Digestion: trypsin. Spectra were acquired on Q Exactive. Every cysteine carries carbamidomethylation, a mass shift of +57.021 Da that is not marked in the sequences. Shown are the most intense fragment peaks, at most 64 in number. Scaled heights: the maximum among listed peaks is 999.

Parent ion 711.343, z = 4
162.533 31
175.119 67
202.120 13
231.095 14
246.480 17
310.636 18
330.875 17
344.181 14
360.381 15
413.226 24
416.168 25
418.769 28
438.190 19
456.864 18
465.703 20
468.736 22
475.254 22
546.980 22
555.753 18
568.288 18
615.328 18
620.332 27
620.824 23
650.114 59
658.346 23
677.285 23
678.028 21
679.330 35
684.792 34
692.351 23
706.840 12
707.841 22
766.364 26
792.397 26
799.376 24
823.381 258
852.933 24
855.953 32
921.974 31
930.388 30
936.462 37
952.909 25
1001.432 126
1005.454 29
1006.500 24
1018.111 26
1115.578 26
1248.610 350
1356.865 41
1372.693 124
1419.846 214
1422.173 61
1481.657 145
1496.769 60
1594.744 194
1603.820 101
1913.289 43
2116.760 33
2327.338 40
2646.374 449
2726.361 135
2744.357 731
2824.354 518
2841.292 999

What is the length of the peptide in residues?
Its length is 24 residues.

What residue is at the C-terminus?
Arginine [R].

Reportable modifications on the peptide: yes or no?
Yes. To report: phosphorylation on S3 and phosphorylation on S4.

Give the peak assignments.
175.119 -> y1; 310.636 -> b5-H3PO4²⁺; 344.181 -> TEL internal; 413.226 -> y3; 416.168 -> b6²⁺; 456.864 -> b11³⁺; 465.703 -> b7²⁺; 468.736 -> y8²⁺; 679.330 -> y5; 684.792 -> b11²⁺; 692.351 -> b12-H3PO4²⁺; 706.840 -> precursor-H2O⁴⁺; 766.364 -> y6; 823.381 -> y7; 852.933 -> y15²⁺; 930.388 -> b7; 936.462 -> y8; 1001.432 -> b8; 1006.500 -> y18²⁺; 1248.610 -> y11; 1481.657 -> b12; 1496.769 -> b13-H3PO4; 1594.744 -> b13; 1603.820 -> y14

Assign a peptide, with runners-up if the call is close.
RRS(ph)S(ph)ALVAHTELLPSQLGSHETHR
Reliability: near certain

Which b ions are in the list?
b6, b7, b8, b11, b12 and b13.

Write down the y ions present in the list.
y1, y3, y5, y6, y7, y8, y11, y14, y15 and y18.

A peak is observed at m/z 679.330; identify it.
The peak at m/z 679.330 is y5: the last 5 residues (HETHR), charge 1+.

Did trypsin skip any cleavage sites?
2 (after R1 and R2).